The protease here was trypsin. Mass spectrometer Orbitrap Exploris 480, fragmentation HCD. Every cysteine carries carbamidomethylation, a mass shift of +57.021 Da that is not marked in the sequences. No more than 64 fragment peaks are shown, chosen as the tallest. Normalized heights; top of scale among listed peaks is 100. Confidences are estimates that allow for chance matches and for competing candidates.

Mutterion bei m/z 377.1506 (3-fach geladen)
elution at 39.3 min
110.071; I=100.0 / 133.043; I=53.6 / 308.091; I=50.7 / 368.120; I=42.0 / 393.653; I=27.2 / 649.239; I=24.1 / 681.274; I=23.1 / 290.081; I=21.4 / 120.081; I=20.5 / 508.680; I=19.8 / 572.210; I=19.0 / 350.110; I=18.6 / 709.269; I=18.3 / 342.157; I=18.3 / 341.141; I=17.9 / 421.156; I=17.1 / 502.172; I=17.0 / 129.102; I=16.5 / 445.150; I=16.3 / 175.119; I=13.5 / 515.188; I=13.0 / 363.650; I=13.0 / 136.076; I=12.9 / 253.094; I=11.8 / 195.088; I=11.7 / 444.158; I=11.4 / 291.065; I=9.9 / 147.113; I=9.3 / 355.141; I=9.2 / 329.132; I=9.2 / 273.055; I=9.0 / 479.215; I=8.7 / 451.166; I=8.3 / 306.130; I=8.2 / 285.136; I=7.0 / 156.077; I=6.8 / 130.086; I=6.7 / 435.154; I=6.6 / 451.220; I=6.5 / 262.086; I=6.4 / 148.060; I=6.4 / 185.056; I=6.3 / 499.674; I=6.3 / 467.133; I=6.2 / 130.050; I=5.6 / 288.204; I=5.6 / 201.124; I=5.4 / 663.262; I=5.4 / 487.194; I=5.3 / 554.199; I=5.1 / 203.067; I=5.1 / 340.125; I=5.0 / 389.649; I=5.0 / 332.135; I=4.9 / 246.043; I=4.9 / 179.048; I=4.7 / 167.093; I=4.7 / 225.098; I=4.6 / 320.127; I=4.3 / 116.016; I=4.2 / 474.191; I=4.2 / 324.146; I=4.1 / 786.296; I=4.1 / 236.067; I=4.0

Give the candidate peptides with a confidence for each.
{"IDDHFGHCE": "99%"}

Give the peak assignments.
110.071,immonium H
133.043,immonium C(cam)
308.091,y2
368.120,DDH internal
393.653,y6++
649.239,y5
290.081,y2-H2O
120.081,immonium F
508.680,y8++
342.157,HFG internal
502.172,y4
445.150,y3
515.188,DDHF internal
479.215,HFGH internal
451.166,y7++
148.060,y1
499.674,y8-H2O++
130.050,y1-H2O
201.124,a2
786.296,y6

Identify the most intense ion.
m/z: 110.071 | Ion: immonium H | Description: the immonium ion of histidine

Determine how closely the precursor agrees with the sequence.
With a calculated m/z of 377.1504, the error comes to +0.5 ppm.

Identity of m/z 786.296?
The identity of the m/z 786.296 peak is y6: the last 6 residues (HFGHCE), charge 1+.